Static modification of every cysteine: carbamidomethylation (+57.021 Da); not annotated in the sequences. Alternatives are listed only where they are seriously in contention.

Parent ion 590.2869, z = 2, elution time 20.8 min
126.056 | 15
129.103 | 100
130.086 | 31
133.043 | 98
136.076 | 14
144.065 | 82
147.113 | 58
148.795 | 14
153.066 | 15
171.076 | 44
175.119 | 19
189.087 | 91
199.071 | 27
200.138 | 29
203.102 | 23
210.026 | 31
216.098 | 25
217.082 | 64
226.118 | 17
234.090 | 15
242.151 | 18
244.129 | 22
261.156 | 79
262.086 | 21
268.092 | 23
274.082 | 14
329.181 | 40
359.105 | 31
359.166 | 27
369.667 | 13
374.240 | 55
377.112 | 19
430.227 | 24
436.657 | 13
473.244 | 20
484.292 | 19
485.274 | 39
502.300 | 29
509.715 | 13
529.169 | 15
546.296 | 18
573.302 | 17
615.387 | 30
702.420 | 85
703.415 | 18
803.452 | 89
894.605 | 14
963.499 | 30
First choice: DTCTSIQINK
ID confidence: 0.99
Lower-ranked matches: nothing close
Modifications: only the fixed ones
Chemical formula: C47H82N14O19S
Mass error: -0.8 ppm
Share of listed intensity explained: 68%
Bonds covered: 8 of 9
Precursor neutral mass: 1178.559 Da
Matched peaks: 129.103 y(1)-H2O; 130.086 y(1)-NH3; 133.043 imm(C(cam)); 147.113 y(1); 189.087 a(2); 199.071 b(2)-H2O; 217.082 b(2); 234.090 int(TC-CO); 242.151 int(IQ); 244.129 y(2)-NH3; 261.156 y(2); 262.086 int(TC); 329.181 int(SIQ); 359.105 b(3)-H2O; 374.240 y(3); 377.112 b(3); 430.227 int(TSIQ); 473.244 y(8)-H2O++; 485.274 y(4)-NH3; 502.300 y(4); 615.387 y(5); 702.420 y(6); 803.452 y(7); 963.499 y(8)

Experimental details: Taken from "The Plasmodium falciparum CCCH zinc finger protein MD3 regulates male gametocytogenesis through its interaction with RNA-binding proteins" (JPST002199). Proteolytic enzyme: trypsin. The technique used to fragment the peptides was HCD.